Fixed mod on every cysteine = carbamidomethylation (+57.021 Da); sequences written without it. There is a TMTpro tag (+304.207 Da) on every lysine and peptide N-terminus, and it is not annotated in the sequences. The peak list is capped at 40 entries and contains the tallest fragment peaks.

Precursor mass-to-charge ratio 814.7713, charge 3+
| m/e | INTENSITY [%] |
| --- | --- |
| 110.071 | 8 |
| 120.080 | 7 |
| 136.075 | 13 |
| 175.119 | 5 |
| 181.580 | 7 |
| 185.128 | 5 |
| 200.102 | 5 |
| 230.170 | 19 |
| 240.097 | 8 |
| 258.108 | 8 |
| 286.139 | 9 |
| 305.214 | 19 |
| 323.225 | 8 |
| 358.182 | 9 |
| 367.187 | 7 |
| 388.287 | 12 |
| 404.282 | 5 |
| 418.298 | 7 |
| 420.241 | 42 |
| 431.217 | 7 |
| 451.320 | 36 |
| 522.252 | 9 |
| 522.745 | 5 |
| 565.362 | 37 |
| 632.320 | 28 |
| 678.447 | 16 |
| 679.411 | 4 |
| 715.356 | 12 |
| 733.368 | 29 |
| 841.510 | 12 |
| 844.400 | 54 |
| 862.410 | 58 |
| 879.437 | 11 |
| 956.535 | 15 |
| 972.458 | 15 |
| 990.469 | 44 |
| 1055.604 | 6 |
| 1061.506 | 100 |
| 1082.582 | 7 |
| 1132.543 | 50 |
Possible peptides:
- DPDTEQAALAAVDYINK (confident)
Monoisotopic mass: 2441.2935 Da
Precursor mass error: -0.6 ppm
Share of listed intensity explained: 82%
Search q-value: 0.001
Protein match: Alpha-2-HS-glycoprotein (AHSG, P12763)
Precursor neutral mass: 2441.292 Da
Peptide ends: one end was not made by the enzyme
Interpreted peaks: 136.08 -> imm(Y), 185.13 -> int. AL, 200.10 -> int. QA, 240.10 -> int. EQ-H2O, 258.11 -> int. EQ, 286.14 -> int. AVD, 305.21 -> intact tag, 420.24 -> b1+, 451.32 -> y1+, 565.36 -> y2+, 632.32 -> b3+, 678.45 -> y3+, 715.36 -> b4-H2O+, 733.37 -> b4+, 841.51 -> y4+, 844.40 -> b5-H2O+, 862.41 -> b5+, 956.54 -> y5+, 972.46 -> b6-H2O+, 990.47 -> b6+, 1055.60 -> y6+, 1061.51 -> b7+, 1132.54 -> b8+

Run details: Species of origin: Mus musculus. The sample: material: chondrocytes; extract: total protein (unenriched); fraction: 07. Proteolysis was carried out with trypsin. Instrument used: Orbitrap Fusion Lumos.